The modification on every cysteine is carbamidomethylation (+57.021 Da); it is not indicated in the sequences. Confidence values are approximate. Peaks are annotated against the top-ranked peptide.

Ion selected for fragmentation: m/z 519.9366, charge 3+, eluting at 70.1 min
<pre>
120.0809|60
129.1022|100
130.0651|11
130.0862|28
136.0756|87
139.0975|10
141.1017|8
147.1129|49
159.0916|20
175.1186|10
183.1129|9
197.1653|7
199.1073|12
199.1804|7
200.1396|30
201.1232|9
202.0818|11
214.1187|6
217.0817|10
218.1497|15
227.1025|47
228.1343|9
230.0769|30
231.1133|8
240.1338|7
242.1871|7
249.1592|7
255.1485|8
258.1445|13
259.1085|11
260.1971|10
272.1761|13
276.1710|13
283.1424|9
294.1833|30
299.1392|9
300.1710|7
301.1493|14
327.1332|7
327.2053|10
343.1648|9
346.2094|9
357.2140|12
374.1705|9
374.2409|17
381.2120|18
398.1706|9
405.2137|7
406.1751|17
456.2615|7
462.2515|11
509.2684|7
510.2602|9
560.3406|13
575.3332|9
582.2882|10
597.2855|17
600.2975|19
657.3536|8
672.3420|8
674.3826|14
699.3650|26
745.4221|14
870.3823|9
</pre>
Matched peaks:
  147.11 y1
  218.15 y2
  381.21 y3
  510.26 y4
  597.29 y5
  870.38 y8
  276.17 b2
  462.25 b3
  575.33 b4
  129.10 y1-H2O
  130.09 y1-NH3
  200.14 y2-H2O
  201.12 y2-NH3
  120.08 imm(F)
  136.08 imm(Y)
  159.09 imm(W)
Hits: {"FKWLLGDTSEYAK": "confident"}
PTMs: none | Mass error: +0.3 ppm | Intensity explained: 46% | Bonds covered: 9 of 12 | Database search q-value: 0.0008 | Protein match: Sigma factor regulatory protein, putative (TDE_0631, Q73Q13) | Location: 289-301 | Measured neutral mass: 1556.788 Da

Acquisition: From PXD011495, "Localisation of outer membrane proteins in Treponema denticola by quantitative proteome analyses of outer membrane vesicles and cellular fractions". In terms of species, the sample is from Treponema denticola ATCC 35405. Recorded for this sample: strain: ATCC 35405. Digested with trypsin. MS/MS acquired on Q Exactive.